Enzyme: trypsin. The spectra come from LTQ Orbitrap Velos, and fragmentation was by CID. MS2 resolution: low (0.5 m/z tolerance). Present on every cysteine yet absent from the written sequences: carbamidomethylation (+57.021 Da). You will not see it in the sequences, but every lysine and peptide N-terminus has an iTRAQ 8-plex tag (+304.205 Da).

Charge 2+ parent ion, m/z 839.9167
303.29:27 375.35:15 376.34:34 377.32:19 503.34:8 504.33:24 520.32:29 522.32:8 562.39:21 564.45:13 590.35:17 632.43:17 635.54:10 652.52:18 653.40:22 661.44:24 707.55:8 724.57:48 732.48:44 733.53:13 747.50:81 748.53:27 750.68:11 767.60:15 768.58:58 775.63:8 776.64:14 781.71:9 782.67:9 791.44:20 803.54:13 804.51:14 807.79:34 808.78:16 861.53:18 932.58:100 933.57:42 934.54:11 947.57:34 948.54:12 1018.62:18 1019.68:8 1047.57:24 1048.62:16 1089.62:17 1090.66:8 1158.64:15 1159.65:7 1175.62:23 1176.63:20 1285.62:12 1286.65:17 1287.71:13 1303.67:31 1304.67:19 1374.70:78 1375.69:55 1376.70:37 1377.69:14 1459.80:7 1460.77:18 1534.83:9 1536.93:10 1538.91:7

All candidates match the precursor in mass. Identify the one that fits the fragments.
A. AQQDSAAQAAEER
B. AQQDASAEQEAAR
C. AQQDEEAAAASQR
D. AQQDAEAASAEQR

D.

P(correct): 0.99
Peaks accounted for: y2 +QR 303.29, y4 +AE 503.34, y5 +S 590.35, y6 +A 661.44, y7 +A 732.48, y8 +E 861.53, y9 +A 932.58, y10 +D 1047.57, y11 +Q 1175.62, y12 +Q 1303.67, y12²⁺ 652.52, b1 +A 376.34, b2 +Q 504.33, b3 +Q 632.43, b4 +D 747.50, b6 +AE 947.57, b7 +A 1018.62, b8 +A 1089.62, y12-H2O 1285.62, y12-NH3 1286.65, b9-H2O or y11-NH3 1158.64, y7+i 733.53, b4+i 748.53, y9+i 933.57, b6+i 948.54, b7+i 1019.68, y10+i 1048.62, b8+i 1090.66, y12-NH3+i 1287.71, y12+i 1304.67